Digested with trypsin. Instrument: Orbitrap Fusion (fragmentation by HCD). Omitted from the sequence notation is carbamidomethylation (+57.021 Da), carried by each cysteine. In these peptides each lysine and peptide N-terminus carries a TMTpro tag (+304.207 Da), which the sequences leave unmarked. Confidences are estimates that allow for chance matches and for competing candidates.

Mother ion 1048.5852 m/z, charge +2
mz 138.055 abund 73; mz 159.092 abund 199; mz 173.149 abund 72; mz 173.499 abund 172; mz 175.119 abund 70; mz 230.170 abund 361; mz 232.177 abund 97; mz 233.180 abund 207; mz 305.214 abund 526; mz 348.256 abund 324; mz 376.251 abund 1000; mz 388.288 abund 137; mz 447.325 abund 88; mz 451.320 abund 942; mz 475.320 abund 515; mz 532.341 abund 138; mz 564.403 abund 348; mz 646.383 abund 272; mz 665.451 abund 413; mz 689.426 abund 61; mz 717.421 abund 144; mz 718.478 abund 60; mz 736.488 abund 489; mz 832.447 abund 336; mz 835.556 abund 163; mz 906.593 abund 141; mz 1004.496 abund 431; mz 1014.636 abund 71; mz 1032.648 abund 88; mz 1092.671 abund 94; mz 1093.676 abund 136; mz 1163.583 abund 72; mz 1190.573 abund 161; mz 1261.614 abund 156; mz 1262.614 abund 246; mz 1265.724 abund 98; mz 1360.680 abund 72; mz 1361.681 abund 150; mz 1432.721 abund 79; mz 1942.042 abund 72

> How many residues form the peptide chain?
A total of 15 residues.

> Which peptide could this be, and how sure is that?
AVGNADGDWAVATLK
Chance of being right: 99%

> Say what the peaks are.
| m/z | ion |
|---|---|
| 451.32 | y1 |
| 564.40 | y2 |
| 665.45 | y3 |
| 736.49 | y4 |
| 835.56 | y5 |
| 906.59 | y6 |
| 1092.67 | y7 |
| 376.25 | b1 |
| 475.32 | b2 |
| 532.34 | b3 |
| 646.38 | b4 |
| 717.42 | b5 |
| 832.45 | b6 |
| 1004.50 | b8 |
| 1190.57 | b9 |
| 1261.61 | b10 |
| 1360.68 | b11 |
| 718.48 | y4-H2O |
| 348.26 | a1 |
| 447.33 | a2 |
| 689.43 | a5 |
| 159.09 | immonium W |
| 305.21 | whole tag |

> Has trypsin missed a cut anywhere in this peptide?
No missed sites.